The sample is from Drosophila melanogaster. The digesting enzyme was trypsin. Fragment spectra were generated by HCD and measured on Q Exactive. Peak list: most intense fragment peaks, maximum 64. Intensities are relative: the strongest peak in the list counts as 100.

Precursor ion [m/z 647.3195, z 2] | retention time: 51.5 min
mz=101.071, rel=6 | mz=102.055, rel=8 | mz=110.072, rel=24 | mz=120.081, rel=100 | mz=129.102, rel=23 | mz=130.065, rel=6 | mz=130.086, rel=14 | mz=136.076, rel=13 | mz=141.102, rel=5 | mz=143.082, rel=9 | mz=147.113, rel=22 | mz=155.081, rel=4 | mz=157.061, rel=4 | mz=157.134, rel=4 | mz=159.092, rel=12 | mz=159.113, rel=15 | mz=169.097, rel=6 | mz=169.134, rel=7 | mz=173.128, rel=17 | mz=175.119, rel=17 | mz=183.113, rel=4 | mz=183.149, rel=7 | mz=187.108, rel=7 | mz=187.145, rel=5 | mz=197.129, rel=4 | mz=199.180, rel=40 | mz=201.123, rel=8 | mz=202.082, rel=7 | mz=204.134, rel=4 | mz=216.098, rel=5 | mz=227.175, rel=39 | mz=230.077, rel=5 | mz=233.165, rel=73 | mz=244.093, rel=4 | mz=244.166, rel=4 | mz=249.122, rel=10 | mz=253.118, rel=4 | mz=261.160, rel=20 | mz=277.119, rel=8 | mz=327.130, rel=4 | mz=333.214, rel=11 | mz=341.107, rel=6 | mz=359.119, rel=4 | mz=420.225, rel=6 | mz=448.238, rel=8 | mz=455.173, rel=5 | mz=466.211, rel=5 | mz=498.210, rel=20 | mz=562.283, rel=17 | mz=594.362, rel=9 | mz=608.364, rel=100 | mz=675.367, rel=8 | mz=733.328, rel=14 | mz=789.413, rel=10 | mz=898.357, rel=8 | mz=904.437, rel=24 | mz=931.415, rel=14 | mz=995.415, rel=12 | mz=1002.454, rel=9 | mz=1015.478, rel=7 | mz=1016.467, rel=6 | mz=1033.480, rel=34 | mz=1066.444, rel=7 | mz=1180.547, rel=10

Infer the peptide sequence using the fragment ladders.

Precursor m/z = 647.3195, charge = 2+, neutral mass = 1292.624 Da.

The y series is read from the C-terminus and starts from water plus a proton (19.018):
y1 147.113: +128.095 = K
y3 333.214: +186.101 = possibly S + V
y4 448.238: +115.024 = D
y5 562.283: +114.045 = N
y6 675.367: +113.084 = L/I
y7 789.413: +114.046 = N
y8 904.437: +115.024 = D
y9 1033.480: +129.043 = E
y10 1180.547: +147.067 = F
Delta (MH+ - last y): 113.08 = L/I

These singly charged ions give only part of the sequence: LFEDNLND{186.101}K. Each L may be isoleucine.

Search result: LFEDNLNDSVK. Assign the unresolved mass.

- SV: calculated 186.100, observed 186.101
The peptide's calculated mass is 1292.625 Da.

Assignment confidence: very high
Labelled peaks:
102.055	immonium E
120.081	immonium F
129.102	y1-18
130.086	y1-17
147.113	y1
233.165	a2
261.160	b2
333.214	y3
341.107	int. EDN-18
359.119	int. EDN
448.238	y4
562.283	y5
675.367	y6
789.413	y7
904.437	y8
1015.478	y9-18
1033.480	y9
1180.547	y10